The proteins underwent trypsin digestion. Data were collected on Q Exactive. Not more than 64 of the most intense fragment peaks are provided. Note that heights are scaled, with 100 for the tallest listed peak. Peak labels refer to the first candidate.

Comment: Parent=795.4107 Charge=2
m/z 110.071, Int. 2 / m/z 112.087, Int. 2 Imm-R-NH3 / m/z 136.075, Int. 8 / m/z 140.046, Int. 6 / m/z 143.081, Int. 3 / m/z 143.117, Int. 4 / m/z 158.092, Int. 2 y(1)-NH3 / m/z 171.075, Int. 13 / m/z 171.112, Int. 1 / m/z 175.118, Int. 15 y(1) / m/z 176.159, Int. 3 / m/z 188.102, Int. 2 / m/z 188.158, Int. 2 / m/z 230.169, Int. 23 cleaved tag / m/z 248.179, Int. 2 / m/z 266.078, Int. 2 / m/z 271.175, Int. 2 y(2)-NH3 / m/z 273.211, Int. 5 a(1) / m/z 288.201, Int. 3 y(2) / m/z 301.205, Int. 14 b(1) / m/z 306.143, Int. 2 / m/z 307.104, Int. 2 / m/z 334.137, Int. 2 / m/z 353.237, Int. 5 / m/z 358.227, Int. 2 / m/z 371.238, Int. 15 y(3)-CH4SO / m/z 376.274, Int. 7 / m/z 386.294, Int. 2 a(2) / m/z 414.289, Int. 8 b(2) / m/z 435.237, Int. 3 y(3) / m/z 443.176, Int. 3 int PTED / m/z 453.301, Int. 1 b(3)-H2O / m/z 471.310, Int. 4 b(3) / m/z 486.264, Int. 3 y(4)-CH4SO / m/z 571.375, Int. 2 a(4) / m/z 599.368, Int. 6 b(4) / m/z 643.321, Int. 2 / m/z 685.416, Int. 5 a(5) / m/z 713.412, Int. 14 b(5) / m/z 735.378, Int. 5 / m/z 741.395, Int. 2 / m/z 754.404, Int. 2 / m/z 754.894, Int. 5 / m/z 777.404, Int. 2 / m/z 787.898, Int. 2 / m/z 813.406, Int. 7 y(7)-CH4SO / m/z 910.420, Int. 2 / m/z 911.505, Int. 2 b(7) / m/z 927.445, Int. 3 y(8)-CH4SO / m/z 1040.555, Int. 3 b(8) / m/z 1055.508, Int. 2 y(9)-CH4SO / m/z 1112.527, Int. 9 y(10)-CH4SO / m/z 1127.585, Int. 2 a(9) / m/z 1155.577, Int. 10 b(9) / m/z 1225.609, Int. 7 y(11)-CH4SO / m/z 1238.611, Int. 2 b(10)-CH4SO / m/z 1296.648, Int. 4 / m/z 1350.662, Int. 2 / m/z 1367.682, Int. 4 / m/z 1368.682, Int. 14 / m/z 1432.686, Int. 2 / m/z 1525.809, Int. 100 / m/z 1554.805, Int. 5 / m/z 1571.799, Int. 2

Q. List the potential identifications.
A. [+229.1629]-ALGQNPTEDM[+15.9949]IR, 99%

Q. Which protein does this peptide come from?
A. EF-hand domain-containing protein (NEMVEDRAFT_v1g236522, A7RPP0), residues 39 to 50.

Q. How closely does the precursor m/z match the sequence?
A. Calc. m/z 795.4114, error -0.8 ppm.

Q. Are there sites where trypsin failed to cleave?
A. No.

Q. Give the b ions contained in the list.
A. b1, b2, b3, b4, b5, b7, b8 and b9.